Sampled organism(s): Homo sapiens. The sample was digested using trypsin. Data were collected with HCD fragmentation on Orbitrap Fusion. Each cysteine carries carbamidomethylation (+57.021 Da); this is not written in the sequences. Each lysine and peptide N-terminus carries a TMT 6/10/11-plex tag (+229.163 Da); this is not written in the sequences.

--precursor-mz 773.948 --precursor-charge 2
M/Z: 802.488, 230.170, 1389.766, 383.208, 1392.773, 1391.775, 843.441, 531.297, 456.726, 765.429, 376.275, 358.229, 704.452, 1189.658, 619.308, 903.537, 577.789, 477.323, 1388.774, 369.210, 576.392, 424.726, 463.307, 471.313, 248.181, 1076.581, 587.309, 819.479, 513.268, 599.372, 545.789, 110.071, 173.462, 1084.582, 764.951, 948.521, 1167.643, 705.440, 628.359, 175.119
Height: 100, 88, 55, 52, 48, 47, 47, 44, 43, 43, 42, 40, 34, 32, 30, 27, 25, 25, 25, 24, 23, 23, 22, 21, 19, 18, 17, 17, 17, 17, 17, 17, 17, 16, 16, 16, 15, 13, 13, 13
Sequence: QLQEDLQSK
Probability: 0.98
Formula: C61[13C]8H117N15[15N]2O22; Share of listed intensity explained: 37%; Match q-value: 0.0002; Order taken from the database: L6-Q7
Peak identities: 376.275 [y1], 463.307 [y2], 704.452 [y4], 819.479 [y5], 948.521 [y6], 1076.581 [y7], 1189.658 [y8], 358.229 [b1], 471.313 [b2], 599.372 [b3], 843.441 [b5], 1084.582 [b7], 765.429 [precursor-NH3++], 230.170 [whole tag]